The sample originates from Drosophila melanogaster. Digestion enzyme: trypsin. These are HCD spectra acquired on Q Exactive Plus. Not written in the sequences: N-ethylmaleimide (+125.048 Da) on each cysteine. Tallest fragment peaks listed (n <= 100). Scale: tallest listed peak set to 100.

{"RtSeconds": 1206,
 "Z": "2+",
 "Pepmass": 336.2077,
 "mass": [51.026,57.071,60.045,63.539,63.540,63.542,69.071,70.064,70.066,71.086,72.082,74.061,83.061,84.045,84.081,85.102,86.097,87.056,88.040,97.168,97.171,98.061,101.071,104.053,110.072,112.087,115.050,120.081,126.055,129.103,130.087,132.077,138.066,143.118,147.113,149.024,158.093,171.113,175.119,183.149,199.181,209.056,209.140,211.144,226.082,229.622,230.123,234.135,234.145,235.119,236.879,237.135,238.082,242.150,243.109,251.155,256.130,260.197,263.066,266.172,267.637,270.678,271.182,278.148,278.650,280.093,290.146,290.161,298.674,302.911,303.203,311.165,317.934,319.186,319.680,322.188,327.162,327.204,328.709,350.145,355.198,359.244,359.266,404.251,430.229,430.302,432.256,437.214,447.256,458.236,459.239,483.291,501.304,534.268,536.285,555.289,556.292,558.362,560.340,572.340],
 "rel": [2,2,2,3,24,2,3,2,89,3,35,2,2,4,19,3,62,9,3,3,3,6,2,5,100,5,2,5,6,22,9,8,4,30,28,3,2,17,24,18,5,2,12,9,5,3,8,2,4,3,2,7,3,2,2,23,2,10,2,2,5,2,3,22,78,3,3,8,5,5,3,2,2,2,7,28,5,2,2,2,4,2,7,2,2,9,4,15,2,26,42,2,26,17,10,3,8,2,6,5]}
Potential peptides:
  VAPTGVK 0.95
Modifications: none
Molecular formula: C30H54N8O9
Calculated mass: 670.4014 Da
Precursor mass error: -0.8 ppm
Share of listed intensity explained: 30%
Bonds covered: 5 of 6
Organism: Drosophila melanogaster
Observed mass: 670.401 Da
Fragment annotation: imm P at 70.066 | imm V at 72.082 | imm T at 74.061 | imm K-NH3 at 84.081 | y1-H2O at 129.103 | y1-NH3 at 130.087 | a2 at 143.118 | y1 at 147.113 | b2 at 171.113 | y5-H2O²⁺ at 242.150 | y5²⁺ at 251.155 | internal-PTG at 256.130 | y3 at 303.203 | precursor-H2O²⁺ at 327.204 | internal-PTGV at 355.198 | y4 at 404.251 | y5-H2O at 483.291 | y5 at 501.304 | y6 at 572.340